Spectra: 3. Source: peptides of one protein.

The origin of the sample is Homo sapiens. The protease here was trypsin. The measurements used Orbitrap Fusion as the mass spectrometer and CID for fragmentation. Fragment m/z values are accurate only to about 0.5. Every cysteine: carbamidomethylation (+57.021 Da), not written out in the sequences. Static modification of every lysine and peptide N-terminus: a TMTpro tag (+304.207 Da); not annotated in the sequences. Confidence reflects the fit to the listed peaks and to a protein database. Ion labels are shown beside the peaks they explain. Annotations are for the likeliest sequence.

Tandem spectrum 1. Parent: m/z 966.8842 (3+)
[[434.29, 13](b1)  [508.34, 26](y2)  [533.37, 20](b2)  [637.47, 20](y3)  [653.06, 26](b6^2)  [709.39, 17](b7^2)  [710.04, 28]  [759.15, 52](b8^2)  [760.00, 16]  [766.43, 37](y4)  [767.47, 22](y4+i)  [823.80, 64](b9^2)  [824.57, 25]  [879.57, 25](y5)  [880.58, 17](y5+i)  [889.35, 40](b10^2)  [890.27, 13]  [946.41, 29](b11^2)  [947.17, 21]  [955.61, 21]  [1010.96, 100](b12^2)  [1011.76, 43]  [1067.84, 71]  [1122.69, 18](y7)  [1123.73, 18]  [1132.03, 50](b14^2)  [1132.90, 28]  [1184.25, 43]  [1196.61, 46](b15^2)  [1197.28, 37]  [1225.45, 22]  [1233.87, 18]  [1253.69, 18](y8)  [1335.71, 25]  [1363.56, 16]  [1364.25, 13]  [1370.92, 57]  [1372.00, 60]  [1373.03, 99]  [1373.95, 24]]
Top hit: EVPIKEIVEMNEIEEGK
Conf.: 0.99

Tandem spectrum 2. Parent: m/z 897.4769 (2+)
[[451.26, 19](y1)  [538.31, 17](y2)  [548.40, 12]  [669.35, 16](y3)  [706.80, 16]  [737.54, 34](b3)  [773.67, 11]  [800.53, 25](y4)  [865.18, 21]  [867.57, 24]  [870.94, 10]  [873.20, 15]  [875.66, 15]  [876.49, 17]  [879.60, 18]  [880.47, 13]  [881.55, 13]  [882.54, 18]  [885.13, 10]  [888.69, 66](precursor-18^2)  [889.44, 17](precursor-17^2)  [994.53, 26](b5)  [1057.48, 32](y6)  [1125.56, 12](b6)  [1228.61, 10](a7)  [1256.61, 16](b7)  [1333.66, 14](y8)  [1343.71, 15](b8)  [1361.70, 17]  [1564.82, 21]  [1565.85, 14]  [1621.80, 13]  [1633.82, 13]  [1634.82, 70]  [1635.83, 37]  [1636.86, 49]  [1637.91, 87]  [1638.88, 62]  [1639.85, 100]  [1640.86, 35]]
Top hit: RFEQEMMSK
Conf.: 0.99

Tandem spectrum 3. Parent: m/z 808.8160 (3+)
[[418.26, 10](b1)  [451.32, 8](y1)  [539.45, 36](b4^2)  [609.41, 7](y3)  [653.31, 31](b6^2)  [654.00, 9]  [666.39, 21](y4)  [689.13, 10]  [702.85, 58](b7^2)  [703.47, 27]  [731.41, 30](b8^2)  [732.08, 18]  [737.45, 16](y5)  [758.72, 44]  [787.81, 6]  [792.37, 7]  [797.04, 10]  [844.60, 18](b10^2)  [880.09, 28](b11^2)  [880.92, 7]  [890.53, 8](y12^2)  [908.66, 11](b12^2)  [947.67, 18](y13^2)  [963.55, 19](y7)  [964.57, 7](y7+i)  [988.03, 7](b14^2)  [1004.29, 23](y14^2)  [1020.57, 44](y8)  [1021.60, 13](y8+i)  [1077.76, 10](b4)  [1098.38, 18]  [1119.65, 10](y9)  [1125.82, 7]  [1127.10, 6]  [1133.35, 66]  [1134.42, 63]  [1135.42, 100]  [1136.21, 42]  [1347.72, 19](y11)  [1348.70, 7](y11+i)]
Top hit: LINKPMVGPEAGGTK
Conf.: 0.99

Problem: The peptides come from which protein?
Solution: STE20-like serine/threonine-protein kinase (SLK, Q9H2G2).

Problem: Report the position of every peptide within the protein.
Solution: LINKPMVGPEAGGTK (584-598), EVPIKEIVEMNEIEEGK (599-615), RFEQEMMSK (862-870).

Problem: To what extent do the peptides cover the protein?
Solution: Of 1235 residues, they cover 41 (3%).